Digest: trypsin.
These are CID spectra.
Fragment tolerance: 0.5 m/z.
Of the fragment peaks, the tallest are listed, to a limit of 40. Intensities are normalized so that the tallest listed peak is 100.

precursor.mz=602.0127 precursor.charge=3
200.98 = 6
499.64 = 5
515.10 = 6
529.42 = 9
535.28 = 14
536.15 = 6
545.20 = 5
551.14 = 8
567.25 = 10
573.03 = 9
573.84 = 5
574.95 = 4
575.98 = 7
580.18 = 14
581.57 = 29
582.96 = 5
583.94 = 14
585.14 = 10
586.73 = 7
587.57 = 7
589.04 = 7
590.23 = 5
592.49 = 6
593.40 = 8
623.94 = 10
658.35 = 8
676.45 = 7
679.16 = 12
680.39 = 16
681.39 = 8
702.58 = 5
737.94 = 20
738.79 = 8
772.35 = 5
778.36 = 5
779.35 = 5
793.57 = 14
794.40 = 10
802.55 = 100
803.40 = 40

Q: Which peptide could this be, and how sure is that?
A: SIEDLLKNIVKEQFK
Match probability: 0.99

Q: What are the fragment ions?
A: y4+ (551.14), y5+ (679.16), y6+ (778.36), y10++ (623.94), y11++ (680.39), y12++ (737.94), y13++ (802.55), y14+++ (573.03), b2+ (200.98), y13-H2O++ (793.57), y9++ or y14-H2O+++ (567.25)

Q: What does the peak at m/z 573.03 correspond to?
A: The signal at m/z 573.03 corresponds to y14+++, namely the last 14 residues (IEDLLKNIVKEQFK), charge 3+.